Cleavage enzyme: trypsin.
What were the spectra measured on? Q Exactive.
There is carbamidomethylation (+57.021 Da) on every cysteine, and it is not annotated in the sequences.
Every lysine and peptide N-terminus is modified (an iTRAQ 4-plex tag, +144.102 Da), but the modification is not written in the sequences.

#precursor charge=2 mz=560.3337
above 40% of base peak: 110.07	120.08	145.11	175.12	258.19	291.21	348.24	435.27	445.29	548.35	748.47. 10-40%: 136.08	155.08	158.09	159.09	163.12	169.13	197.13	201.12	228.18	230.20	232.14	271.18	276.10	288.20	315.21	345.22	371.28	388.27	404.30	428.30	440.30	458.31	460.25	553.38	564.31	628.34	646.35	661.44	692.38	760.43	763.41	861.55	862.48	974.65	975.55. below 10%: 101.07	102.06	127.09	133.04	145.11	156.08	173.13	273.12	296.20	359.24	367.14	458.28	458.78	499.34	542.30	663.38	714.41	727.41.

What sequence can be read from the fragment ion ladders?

Precursor m/z 560.3337 at 2+ works out to 1118.653 Da neutral mass.

Beginning at water plus a proton (19.018), read the y ions from the C-terminus:
y1 175.12: +156.10 = R
y2 288.20: +113.08 = L/I
y(n) 692.38: +404.18 = a stretch that the mass alone does not identify
y(n) 763.41: +71.03 = A
y(n) 862.48: +99.07 = V
Last y -> MH+ (whole peptide): 257.18 = L/I with the terminal +144.10

The b ladder begins at 1.007 (a proton) and is read from the N-terminus:
b1 258.19: +257.18 = L/I with the terminal +144.10
b3 428.30: +170.11 = a gap (could be A + V, or G + L/I, in either order)
b4 499.34: +71.04 = A

b 499.34 plus y 288.20 differs from the neutral mass plus two protons by 333.13 = a gap (could be M(+15.99) + W, in either order)

Partial sequence: LVAA(333.13 Da)LR. L stands for leucine or isoleucine, which have the same mass.

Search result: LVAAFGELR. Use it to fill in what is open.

333.13 Da is FGE, whose residues add up to 333.132.
Its calculated mass is 1118.657 Da, and the precursor gives 1118.653.

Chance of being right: 0.99
Interpreted peaks: 175.12: y1 | 288.20: y2 | 692.38: y6 | 763.41: y7 | 862.48: y8 | 258.19: b1 | 428.30: b3 | 499.34: b4 | 158.09: y1-NH3 | 271.18: y2-NH3 | 230.20: a1 | 102.06: imm. E | 120.08: imm. F | 145.11: whole tag